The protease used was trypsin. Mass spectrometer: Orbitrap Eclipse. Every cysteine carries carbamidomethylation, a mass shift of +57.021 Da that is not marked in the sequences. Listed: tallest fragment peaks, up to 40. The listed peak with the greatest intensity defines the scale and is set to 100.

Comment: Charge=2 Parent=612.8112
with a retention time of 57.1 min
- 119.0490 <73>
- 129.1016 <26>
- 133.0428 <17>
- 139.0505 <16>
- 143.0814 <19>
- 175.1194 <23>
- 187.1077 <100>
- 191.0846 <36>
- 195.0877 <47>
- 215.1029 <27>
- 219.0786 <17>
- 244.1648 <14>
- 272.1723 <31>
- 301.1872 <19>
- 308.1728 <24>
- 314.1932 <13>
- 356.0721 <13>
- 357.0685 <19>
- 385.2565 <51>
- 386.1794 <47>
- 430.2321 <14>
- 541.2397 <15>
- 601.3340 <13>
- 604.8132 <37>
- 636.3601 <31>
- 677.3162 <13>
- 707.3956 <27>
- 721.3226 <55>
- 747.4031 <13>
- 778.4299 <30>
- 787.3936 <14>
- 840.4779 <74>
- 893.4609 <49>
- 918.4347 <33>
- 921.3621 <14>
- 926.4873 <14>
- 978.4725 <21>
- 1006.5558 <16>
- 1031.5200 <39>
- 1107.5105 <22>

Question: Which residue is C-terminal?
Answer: Arginine [R].

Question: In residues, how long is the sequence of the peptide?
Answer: 12 residues.

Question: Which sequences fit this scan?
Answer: SMIDAAGGLHPR
Assignment confidence: 99%

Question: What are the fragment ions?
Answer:
175.1194 → y(1)
191.0846 → a(2)
219.0786 → b(2)
272.1723 → y(2)
636.3601 → y(6)
707.3956 → y(7)
778.4299 → y(8)
893.4609 → y(9)
Probably mixed in: GHLMADTDPLR (2+, m/z 613.30): b(2) 195.0877, b(3) 308.1728, y(3) 385.2565, y(5) 601.3340, y(7) 787.3936, y(8) 918.4347, y(9) 1031.5200